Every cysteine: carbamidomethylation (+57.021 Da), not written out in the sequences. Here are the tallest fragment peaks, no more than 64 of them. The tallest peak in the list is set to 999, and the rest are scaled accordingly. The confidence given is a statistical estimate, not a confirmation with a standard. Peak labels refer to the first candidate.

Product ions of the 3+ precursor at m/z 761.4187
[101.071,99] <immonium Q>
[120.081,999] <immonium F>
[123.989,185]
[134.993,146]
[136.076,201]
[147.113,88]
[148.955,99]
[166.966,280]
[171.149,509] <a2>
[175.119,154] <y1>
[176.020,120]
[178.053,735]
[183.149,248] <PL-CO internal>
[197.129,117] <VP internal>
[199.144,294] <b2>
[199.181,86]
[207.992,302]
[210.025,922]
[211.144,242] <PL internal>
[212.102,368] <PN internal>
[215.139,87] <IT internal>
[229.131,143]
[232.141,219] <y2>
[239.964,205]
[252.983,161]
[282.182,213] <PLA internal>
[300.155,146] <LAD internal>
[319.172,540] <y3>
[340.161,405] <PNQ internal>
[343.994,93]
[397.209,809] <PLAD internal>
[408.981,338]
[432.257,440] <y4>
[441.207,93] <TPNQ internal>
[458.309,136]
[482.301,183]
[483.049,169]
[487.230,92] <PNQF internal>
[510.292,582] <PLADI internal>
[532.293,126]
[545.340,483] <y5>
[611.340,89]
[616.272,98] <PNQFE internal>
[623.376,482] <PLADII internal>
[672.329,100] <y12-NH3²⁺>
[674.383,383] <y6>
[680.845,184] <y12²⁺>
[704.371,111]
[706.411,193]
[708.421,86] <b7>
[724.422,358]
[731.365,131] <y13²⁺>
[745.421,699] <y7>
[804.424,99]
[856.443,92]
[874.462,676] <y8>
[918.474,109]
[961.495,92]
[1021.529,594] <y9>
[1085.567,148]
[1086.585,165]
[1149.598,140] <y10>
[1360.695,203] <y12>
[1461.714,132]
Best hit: VVPLADIITPNQFEAELLSGR
Certainty: very high, 99%
Mods: none
Calculated mass: 2281.2318 Da
Error: +1.1 ppm
Backbone bonds with an ion: 14 of 20
Protein's organism: Homo sapiens
Precursor neutral mass: 2281.234 Da

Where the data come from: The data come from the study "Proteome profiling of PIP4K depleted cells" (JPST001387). In terms of species, the sample is from Homo sapiens. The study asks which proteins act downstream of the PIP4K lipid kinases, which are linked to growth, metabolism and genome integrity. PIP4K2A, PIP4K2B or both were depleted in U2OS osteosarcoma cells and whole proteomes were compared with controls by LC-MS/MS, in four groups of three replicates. Conditions of this sample: strain: U2OS; material: cells. Digestion of the proteins employed trypsin. MS/MS acquired on Q Exactive.